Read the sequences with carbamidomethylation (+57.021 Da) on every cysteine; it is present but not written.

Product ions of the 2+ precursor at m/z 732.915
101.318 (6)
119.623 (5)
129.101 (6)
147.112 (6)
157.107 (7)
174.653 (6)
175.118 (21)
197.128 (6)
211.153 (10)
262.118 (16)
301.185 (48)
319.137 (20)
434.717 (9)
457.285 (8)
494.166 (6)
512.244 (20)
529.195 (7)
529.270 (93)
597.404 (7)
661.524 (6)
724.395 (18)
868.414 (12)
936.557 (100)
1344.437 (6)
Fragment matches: 157.107 is y1-H2O, 175.118 is y1, 197.128 is internal PV, 434.717 is b8^2, 512.244 is b5-NH3, 529.270 is b5, 597.404 is y5, 724.395 is prec-NH3^2, 868.414 is b8, 936.557 is y8
Suggested sequence: RVTGDPNQPVLLR (high)
PTMs: none
Molecular formula: C63H109N21O19
Calculated monoisotopic mass: 1463.8209 Da
Explained intensity: 66%
From protein: HTH luxR-type domain-containing protein (NITMOv2_3419, A0A0K2GFT1)
Species: Nitrospira moscoviensis
Observed mass: 1463.815 Da

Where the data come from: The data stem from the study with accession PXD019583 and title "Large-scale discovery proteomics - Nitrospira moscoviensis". The material is from Nitrospira moscoviensis. Experimental condition: run type: fraction series; strain: M-1; genome: NZ_CP011801.1; material: cells; medium: NOB mineral salts medium with nitrite; setting: membrane bioreactor, steady state; extract: soluble protein fraction, high pH reversed-phase fractionated; fraction: high pH fraction 4. The protease here was trypsin. The spectra were recorded on Q Exactive.